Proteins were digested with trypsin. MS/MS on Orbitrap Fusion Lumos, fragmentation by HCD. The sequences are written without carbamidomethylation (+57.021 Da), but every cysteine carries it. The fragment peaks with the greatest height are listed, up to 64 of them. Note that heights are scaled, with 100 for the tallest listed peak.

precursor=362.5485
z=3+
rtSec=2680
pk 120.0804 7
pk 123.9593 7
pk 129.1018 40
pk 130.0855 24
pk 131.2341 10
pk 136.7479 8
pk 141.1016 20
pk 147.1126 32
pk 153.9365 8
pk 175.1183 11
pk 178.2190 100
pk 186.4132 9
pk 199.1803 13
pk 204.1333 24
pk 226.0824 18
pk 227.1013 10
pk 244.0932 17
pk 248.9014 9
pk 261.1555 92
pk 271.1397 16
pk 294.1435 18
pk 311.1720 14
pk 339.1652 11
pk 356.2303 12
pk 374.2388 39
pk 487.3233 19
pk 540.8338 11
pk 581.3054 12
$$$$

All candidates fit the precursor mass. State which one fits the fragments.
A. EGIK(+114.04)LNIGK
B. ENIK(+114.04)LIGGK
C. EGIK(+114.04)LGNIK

ENIK(+114.04)LIGGK, listed as B. The b and y ion matches total 2 for A, 6 for B and 2 for C.

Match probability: 99%
Identified fragments: 147.11 y1 | 204.13 y2 | 261.16 y3 | 374.24 y4 | 487.32 y5 | 244.09 b2 | 129.10 y1-H2O | 130.09 y1-NH3 | 356.23 y4-H2O | 226.08 b2-H2O | 339.17 b3-H2O | 581.31 b4-H2O